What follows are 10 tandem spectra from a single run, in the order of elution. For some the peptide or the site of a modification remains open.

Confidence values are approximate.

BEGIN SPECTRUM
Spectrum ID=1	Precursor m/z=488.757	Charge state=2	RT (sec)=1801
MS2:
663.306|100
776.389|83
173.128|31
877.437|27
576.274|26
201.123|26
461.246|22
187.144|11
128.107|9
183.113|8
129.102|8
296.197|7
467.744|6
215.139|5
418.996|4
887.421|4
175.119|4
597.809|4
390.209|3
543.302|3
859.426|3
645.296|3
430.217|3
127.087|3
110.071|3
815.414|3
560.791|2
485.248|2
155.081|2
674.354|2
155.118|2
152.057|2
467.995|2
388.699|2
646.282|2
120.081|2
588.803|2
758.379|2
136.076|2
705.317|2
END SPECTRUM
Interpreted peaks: 173.128 (a2), 175.119 (y1), 183.113 (b2-H2O), 187.144 (int TI-CO), 201.123 (b2), 215.139 (int TI), 296.197 (b3-H2O), 388.699 (y7 2+), 390.209 (y3), 430.217 (y8-H2O 2+), 461.246 (y4), 576.274 (y5), 645.296 (y6-H2O), 646.282 (y6-NH3), 663.306 (y6), 758.379 (y7-H2O), 776.389 (y7), 859.426 (y8-H2O), 877.437 (y8)
Rank 1: VTISDASQR
Confidence in the match: confident
Molecular formula: C39H69N13O16
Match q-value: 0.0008

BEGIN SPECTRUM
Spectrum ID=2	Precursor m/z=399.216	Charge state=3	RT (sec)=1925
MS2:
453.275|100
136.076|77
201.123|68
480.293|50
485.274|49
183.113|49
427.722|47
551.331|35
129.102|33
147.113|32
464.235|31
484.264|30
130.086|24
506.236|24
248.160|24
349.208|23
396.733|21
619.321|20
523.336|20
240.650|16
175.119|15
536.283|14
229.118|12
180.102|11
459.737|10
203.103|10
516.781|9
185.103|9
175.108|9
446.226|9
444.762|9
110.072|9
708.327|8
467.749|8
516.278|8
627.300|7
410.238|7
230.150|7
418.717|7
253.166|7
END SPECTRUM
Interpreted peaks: 129.102 (y1-H2O), 130.086 (y1-NH3), 136.076 (immonium Y), 147.113 (y1), 175.108 (y3 2+), 201.123 (a2), 203.103 (int TT), 229.118 (b2), 230.150 (y2-H2O), 240.650 (b4-H2O 2+), 248.160 (y2), 349.208 (y3), 418.717 (y7-H2O 2+), 427.722 (y7 2+), 446.226 (y4-H2O), 464.235 (y4), 480.293 (b4-H2O), 484.264 (y8 2+), 506.236 (int RAYD), 551.331 (b5-H2O), 627.300 (y5)
Rank 1: EVIRAYDTTK
Confidence in the match: confident
Molecular formula: C52H86N14O18
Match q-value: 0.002

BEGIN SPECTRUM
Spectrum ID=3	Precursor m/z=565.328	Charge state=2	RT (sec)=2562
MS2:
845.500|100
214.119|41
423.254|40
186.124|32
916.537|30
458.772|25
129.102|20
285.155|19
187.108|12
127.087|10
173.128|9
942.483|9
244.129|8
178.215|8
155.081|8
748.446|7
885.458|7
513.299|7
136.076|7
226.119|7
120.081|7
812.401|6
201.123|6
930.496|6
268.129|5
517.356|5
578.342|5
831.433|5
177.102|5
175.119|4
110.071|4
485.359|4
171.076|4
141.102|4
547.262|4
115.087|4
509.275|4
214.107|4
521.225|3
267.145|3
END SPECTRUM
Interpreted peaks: 120.081 (immonium F), 127.087 (int PG-CO), 155.081 (int PG), 175.119 (y1), 186.124 (a2), 214.119 (b2), 226.119 (int APG), 267.145 (b3-H2O), 268.129 (b3-NH3), 285.155 (b3), 423.254 (y7 2+), 458.772 (y8 2+), 578.342 (y4), 748.446 (y6), 845.500 (y7), 916.537 (y8)
Rank 1: NVAPGIFKQR
Confidence in the match: confident
Molecular formula: C51H84N16O13
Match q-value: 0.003

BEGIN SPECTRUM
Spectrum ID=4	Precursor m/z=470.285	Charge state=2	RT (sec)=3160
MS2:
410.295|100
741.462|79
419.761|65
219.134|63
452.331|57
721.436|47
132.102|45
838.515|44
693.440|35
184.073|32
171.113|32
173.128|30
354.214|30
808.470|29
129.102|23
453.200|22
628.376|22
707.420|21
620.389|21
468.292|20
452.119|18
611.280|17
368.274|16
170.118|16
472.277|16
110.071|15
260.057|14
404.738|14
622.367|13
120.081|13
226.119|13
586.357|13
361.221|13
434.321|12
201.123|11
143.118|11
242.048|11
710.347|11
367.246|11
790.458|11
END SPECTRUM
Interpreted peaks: 132.102 (y1), 171.113 (a2), 201.123 (y2-H2O), 219.134 (y2), 361.221 (b7 2+), 367.246 (int PLR), 404.738 (b8 2+), 419.761 (y8 2+), 468.292 (b4), 472.277 (y5), 620.389 (int PLRPGV), 622.367 (b6), 628.376 (y6), 693.440 (a7), 721.436 (b7), 741.462 (y7), 790.458 (b8-H2O), 808.470 (b8), 838.515 (y8)
Rank 1: TPLRPGVSI
Confidence in the match: confident
Molecular formula: C42H74N12O12
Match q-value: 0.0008

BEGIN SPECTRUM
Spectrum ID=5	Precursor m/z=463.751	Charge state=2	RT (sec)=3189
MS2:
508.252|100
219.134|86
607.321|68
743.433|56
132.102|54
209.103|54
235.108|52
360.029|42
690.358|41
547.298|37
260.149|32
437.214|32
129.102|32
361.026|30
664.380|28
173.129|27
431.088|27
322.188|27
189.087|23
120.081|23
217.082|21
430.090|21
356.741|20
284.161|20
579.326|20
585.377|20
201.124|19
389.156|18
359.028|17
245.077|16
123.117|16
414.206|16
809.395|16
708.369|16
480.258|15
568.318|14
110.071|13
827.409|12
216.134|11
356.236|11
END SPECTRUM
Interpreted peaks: 110.071 (immonium H), 132.102 (y1), 189.087 (int TS), 201.124 (y2-H2O), 209.103 (b2), 219.134 (y2), 322.188 (b3), 437.214 (b4), 480.258 (a5), 508.252 (b5), 579.326 (a6), 607.321 (b6), 690.358 (b7-H2O), 708.369 (b7)
Rank 1: AHLDAVTSL
Confidence in the match: confident
Molecular formula: C40H67N11O14
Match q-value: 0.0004

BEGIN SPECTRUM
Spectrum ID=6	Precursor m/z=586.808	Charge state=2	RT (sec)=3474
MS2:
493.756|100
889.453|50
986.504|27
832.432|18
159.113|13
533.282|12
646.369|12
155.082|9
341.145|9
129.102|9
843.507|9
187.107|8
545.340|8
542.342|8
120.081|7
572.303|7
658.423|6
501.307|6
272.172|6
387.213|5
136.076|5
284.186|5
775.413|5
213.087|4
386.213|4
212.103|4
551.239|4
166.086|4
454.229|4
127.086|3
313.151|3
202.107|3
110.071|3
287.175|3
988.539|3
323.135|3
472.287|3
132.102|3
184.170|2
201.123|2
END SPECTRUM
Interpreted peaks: 120.081 (immonium F), 127.086 (int PG-CO), 155.082 (int PG), 159.113 (a2), 187.107 (b2), 212.103 (int NP), 272.172 (y2), 341.145 (int PGGE), 386.213 (y3), 454.229 (int PGGEL), 493.756 (y9 2+), 533.282 (y4), 646.369 (y5), 775.413 (y6), 832.432 (y7), 889.453 (y8), 986.504 (y9)
Rank 1: SVPGGELFNPR
Confidence in the match: confident
Molecular formula: C52H81N15O16
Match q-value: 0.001

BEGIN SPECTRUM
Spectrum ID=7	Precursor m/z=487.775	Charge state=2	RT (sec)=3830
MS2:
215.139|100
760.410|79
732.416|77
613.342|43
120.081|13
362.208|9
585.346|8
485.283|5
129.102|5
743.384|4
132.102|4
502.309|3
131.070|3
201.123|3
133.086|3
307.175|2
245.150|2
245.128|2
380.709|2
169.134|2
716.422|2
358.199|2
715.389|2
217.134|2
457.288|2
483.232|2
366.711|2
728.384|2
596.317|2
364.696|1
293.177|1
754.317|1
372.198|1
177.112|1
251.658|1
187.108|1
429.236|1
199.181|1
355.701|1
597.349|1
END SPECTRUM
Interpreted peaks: 120.081 (immonium F), 215.139 (y2), 217.134 (int FP-CO), 245.128 (int FP), 307.175 (b6 2+), 362.208 (y3), 372.198 (b4), 380.709 (b7 2+), 429.236 (b8 2+), 457.288 (a5), 485.283 (b5), 585.346 (a6), 596.317 (b6-NH3), 613.342 (b6), 732.416 (a7), 743.384 (b7-NH3), 760.410 (b7)
Rank 1: SRAGLQFPV
Confidence in the match: confident
Molecular formula: C44H71N13O12
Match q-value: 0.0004

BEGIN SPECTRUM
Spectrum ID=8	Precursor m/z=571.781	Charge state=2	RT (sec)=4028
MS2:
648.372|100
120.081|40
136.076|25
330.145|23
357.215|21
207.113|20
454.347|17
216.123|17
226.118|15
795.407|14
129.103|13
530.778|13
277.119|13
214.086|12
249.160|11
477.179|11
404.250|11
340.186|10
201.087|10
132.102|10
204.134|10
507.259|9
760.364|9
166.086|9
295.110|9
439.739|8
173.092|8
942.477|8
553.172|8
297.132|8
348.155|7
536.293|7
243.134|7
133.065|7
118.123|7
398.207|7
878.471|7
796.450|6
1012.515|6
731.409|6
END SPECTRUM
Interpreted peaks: 120.081 (immonium F), 129.103 (y1-H2O), 173.092 (a2), 201.087 (b2), 204.134 (y2), 295.110 (int FM[Oxidation]), 330.145 (b3-H2O), 348.155 (b3), 398.207 (y7 2+), 404.250 (y4), 477.179 (b4-H2O), 507.259 (y9 2+), 648.372 (y6), 731.409 (y7-CH4SO), 795.407 (y7), 878.471 (y8-CH4SO), 942.477 (y8)
Rank 1: EAFM[Oxidation]PFSIGK
Confidence in the match: confident
Molecular formula: C53H79N11O15S
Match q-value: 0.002

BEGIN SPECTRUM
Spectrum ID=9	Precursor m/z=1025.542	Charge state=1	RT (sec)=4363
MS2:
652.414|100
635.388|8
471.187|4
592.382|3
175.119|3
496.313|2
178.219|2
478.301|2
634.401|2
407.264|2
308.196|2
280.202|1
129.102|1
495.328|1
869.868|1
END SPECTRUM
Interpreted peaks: 175.119 (y1), 308.196 (int PPI), 407.264 (int PPIV), 471.187 (b4), 478.301 (int PPIVA), 635.388 (y6-NH3), 652.414 (y6)
Rank 1: [Gln->pyro-Glu]-QFDPPIVAR
Confidence in the match: probable
Molecular formula: C48H72N12O13
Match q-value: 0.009

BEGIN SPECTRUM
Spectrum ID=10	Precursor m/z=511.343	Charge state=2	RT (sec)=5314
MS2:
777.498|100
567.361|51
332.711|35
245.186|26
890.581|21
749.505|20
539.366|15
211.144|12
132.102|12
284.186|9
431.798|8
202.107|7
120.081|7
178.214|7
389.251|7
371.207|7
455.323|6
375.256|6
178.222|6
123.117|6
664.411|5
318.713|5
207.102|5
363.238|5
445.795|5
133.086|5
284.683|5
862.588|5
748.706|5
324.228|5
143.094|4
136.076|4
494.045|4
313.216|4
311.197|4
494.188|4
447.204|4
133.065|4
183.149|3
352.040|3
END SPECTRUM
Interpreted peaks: 132.102 (y1), 183.149 (a2), 211.144 (b2), 245.186 (y2), 284.186 (b5 2+), 324.228 (int LPL), 332.711 (b6 2+), 389.251 (b7 2+), 445.795 (b8 2+), 455.323 (y4), 539.366 (a5), 567.361 (b5), 664.411 (b6), 749.505 (a7), 777.498 (b7), 862.588 (a8), 890.581 (b8)
Rank 1: IPSRLPLLL
Confidence in the match: possible
Next best: LRSPIPLLL (unlikely); SRLPLPLLL (unlikely)

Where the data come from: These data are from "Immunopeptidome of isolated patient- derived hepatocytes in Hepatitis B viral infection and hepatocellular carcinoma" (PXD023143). Species sampled: Homo sapiens. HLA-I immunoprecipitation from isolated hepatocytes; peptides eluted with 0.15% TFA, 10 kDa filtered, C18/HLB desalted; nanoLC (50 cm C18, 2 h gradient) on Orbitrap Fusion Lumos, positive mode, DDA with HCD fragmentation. Sample details: extract: HLA-I bound peptides (immunoprecipitation). A protease was not used on the sample before the peptides were measured. Instrument: Orbitrap Fusion Lumos; fragmentation: HCD.